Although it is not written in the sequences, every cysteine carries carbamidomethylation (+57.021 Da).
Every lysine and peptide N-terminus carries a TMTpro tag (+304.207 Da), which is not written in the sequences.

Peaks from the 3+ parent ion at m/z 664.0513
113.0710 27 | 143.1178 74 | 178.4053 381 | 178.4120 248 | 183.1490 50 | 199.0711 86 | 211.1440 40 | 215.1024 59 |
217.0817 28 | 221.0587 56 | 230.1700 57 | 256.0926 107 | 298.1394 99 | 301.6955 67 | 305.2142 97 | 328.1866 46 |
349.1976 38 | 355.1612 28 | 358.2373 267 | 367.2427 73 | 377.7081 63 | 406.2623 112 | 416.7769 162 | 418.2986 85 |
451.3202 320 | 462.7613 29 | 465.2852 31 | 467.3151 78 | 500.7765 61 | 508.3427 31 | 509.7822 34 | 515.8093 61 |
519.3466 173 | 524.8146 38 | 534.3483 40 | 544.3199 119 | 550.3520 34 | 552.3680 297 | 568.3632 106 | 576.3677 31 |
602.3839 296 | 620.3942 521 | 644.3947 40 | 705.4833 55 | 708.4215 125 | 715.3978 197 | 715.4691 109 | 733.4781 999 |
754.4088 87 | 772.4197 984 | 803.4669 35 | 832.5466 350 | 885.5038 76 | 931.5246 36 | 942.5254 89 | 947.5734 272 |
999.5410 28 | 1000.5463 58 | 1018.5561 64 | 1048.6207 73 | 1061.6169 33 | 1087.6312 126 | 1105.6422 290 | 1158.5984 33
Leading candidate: TLTIVDTGIGM(diox)TK (possible, 45%) / TLTLVDTGIGM(diox)TK (possible, 45%)
These differ only by I and L, which have the same mass.
Peak assignments, taking the likeliest candidate: 733.48 [b4]; 772.42 [y4]; 620.39 [b3]; 832.55 [b5]; 451.32 [y1]; 552.37 [y2]; 602.38 [b3-H2O]; 1105.64 [b8]; 947.57 [b6]; 715.40 [y3]; 519.35 [b2]; 1087.63 [b8-H2O]; 406.26 [b1]; 715.47 [b4-H2O]; 305.21 [whole tag]; 942.53 [y6]; 754.41 [y4-H2O]; 199.07 [internal DT-H2O]; 885.50 [y5]; 1048.62 [b7]; 377.71 [y4-H2O 2+]; 215.10 [internal VD]; 221.06 [internal GM(diox)]; 705.48 [a4]; 328.19 [internal IVD]; 349.20 [y3-H2O 2+]; 1158.60 [y8]; 462.76 [y6-H2O 2+]; 217.08 [internal DT]

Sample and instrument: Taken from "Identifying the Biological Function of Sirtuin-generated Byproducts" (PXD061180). The sample is from Homo sapiens. Sample conditions: strain: HCT116; material: cell lysate; extract: soluble fraction after 48-58 °C heat gradient; multiplexed treatments: water control, O-acetyl-ADP-ribose, ADP-ribose, nicotinamide, NAD, AMP (1 mM each). Proteins were digested with trypsin. Measured on Orbitrap Fusion Lumos (HCD).